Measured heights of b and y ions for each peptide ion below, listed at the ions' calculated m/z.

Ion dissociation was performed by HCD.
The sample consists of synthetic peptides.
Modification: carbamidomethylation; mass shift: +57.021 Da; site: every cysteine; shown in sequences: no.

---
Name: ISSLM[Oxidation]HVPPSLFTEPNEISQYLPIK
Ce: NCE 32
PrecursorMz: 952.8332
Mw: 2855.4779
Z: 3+
mz: [357.250, 784.402, 1301.710, 848.488, 651.359, 470.334, 685.334, 961.572, 147.113, 1178.624, 633.397, 1090.614, 1204.657, 1065.540, 201.123, 533.273, 260.197, 766.404, 761.456, 1430.753, 1531.800, 1555.782, 589.816, 881.455, 1048.522, 441.231, 548.275, 663.350, 778.395, 1037.049, 1325.692, 713.874, 978.508, 1112.551, 288.155, 392.705, 489.758, 1678.869]
intensity: [1000, 920, 700, 430, 370, 230, 220, 190, 170, 130, 120, 120, 110, 100, 90, 90, 80, 80, 70, 70, 70, 70, 60, 60, 50, 40, 40, 40, 40, 40, 40, 30, 30, 30, 20, 20, 20, 20]
label: ["y3", "b7", "y11", "y7", "y11 2+", "y4", "b6", "y8", "y1", "b11", "y5", "y9", "y10", "b10", "b2", "b10 2+", "y2", "y13 2+", "y6", "y12", "y13", "b14", "b11 2+", "b8", "b19 2+", "b8 2+", "b5", "b12 2+", "b14 2+", "y18 2+", "b12", "b13 2+", "b9", "b20 2+", "b3", "b7 2+", "b9 2+", "y14"]

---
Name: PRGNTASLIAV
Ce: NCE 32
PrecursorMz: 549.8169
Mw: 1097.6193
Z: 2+
mz: [797.426, 684.342, 189.123, 910.510, 118.086, 342.675, 399.217, 981.548, 597.310, 299.159, 455.759, 302.207, 526.273, 254.161, 491.277]
intensity: [1000, 320, 270, 270, 110, 100, 100, 70, 60, 30, 30, 20, 20, 10, 10]
label: ["b8", "b7", "y2", "b9", "y1", "b7 2+", "b8 2+", "b10", "b6", "b6 2+", "b9 2+", "y3", "b5", "b2", "b10 2+"]

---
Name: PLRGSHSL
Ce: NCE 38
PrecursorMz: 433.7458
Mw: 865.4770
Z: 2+
mz: [110.071, 511.299, 132.102, 324.682, 368.198, 648.358, 219.134, 769.432, 424.267, 656.347, 211.144, 356.193, 735.390]
intensity: [1000, 390, 380, 350, 350, 260, 240, 90, 60, 60, 50, 50, 30]
label: ["immonium H", "b5", "y1", "b6 2+", "b7 2+", "b6", "y2", "y7", "b4", "y6", "b2", "y3", "b7"]

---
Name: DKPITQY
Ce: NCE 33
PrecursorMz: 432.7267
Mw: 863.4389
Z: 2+
mz: [182.081, 244.129, 454.266, 310.140, 555.314, 621.324, 683.372, 341.182, 411.187]
intensity: [1000, 150, 150, 100, 60, 50, 50, 40, 40]
label: ["y1", "b2", "b4", "y2", "b5", "y5", "b6", "b3", "y3"]

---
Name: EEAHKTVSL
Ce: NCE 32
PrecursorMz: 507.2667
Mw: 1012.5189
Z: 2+
mz: [219.134, 132.102, 378.224, 547.345, 259.092, 684.404, 342.706, 441.719, 755.441, 110.071, 696.331, 595.283, 795.400, 467.188, 882.432, 442.745, 398.203, 318.202, 330.130, 884.484]
intensity: [1000, 400, 320, 320, 230, 210, 200, 200, 180, 160, 150, 140, 130, 120, 90, 80, 30, 20, 20, 20]
label: ["y2", "y1", "y7 2+", "y5", "b2", "y6", "y6 2+", "b8 2+", "y7", "immonium H", "b6", "b5", "b7", "b4", "b8", "y8 2+", "b7 2+", "y3", "b3", "y8"]

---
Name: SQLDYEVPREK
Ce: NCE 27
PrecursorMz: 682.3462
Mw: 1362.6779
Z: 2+
mz: [216.098, 529.309, 1035.510, 1148.595, 920.484, 574.801, 757.420, 628.378, 444.209, 329.182, 736.315, 607.272, 835.383, 460.745, 518.259, 638.830, 432.257, 147.113, 1217.580]
intensity: [1000, 680, 440, 420, 320, 280, 280, 270, 180, 170, 90, 60, 60, 50, 40, 40, 30, 20, 20]
label: ["b2", "y4", "y8", "y9", "y7", "y9 2+", "y6", "y5", "b4", "b3", "b6", "b5", "b7", "y7 2+", "y8 2+", "y10 2+", "y3", "y1", "b10"]